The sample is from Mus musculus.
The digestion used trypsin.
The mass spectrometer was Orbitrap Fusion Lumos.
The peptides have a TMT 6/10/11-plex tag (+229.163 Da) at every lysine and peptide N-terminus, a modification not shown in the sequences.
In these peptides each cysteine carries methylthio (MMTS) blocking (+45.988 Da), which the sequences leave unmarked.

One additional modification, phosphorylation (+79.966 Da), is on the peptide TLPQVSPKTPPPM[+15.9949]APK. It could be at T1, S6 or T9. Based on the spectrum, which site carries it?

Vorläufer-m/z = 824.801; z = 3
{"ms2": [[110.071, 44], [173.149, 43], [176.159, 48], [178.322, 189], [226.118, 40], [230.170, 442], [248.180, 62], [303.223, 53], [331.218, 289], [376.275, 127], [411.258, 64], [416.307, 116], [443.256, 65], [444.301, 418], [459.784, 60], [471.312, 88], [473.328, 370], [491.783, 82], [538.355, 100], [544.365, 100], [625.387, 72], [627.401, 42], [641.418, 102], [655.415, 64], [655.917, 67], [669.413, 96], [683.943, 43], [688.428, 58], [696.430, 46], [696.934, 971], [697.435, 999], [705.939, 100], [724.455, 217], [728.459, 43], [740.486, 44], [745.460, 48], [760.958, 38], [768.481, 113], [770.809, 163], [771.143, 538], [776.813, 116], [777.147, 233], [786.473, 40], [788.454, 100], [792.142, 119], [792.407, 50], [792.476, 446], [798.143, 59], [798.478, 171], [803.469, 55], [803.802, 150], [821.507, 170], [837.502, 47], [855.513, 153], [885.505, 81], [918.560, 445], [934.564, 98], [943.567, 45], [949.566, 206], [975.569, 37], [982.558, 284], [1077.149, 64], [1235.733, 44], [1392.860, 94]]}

T9 carries the modification: TLPQVSPKT[+79.9663]PPPM[+15.9949]APK. b8++ at 655.415 and b6 at 855.513: consistent with T9, not with S6. Compatible with b1 at 331.218, b2 at 444.301 and b6 at 855.513: T9. Not compatible: T1.

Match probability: 98%
Peak labels:
intact tag	230.17
a1	303.22
b1	331.22
y1	376.28
y6-CH4SO++	411.26
a2	416.31
y6++	443.26
b2	444.30
y7-CH4SO++	459.78
y2	473.33
y7++	491.78
y3	544.37
y4-CH4SO	627.40
a4	641.42
b8++	655.42
b8++ isotope	655.92
b4	669.41
b9-H3PO4++	696.93
b9-H3PO4++ isotope	697.44
y5-CH4SO	724.46
a5	740.49
b10-H3PO4++	745.46
b5	768.48
y5	788.45
prec-H3PO4+++	792.14
prec-CH4SO+++	803.47
prec-CH4SO+++ isotope	803.80
y6-CH4SO	821.51
b6-H2O	837.50
b6	855.51
y6	885.51
y7-CH4SO	918.56
b7-H2O	934.56
y7	982.56
b9-H3PO4	1392.86